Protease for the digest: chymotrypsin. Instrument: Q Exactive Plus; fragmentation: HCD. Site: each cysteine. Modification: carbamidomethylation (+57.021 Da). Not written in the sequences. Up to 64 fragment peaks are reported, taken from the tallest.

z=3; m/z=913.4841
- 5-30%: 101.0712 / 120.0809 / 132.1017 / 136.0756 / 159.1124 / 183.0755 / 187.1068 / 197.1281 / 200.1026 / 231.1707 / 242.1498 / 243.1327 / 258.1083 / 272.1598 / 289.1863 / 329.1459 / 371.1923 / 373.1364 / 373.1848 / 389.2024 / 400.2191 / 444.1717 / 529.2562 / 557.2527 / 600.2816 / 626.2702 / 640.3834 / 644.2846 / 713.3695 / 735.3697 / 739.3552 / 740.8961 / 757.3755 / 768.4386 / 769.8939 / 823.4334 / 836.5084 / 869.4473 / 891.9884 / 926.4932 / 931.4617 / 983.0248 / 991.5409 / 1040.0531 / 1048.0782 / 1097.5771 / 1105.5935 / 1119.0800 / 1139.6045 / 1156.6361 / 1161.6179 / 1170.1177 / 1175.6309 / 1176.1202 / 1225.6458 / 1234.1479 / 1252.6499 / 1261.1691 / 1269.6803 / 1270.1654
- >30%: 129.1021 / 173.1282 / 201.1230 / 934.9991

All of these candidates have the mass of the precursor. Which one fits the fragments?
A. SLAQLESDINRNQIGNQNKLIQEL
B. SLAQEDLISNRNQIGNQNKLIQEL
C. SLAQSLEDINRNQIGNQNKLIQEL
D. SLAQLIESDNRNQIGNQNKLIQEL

B
How many b and y ions does each candidate match? 12 for A, 18 for B, 12 for C and 12 for D.

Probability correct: 99%
Marked peaks:
101.0712: imm. Q
132.1017: y1
173.1282: a2
200.1026: int. AQ
201.1230: b2
242.1498: int. QI
243.1327: y2-H2O
258.1083: int. QE
272.1598: b3
329.1459: int. AQE
371.1923: y3-H2O
373.1364: int. QED
389.2024: y3
400.2191: b4
444.1717: int. AQED
529.2562: b5
626.2702: b6-H2O
644.2846: b6
735.3697: b13(2+)
739.3552: b7-H2O
757.3755: b7
926.4932: y16-NH3(2+)
934.9991: y16(2+)
983.0248: y17-NH3(2+)
991.5409: y17(2+)
1048.0782: y18(2+)
1105.5935: y19(2+)
1119.0800: b20(2+)
1139.6045: y10-NH3
1156.6361: y10
1170.1177: y20(2+)
1175.6309: b21(2+)
1225.6458: y21-NH3(2+)
1234.1479: y21(2+)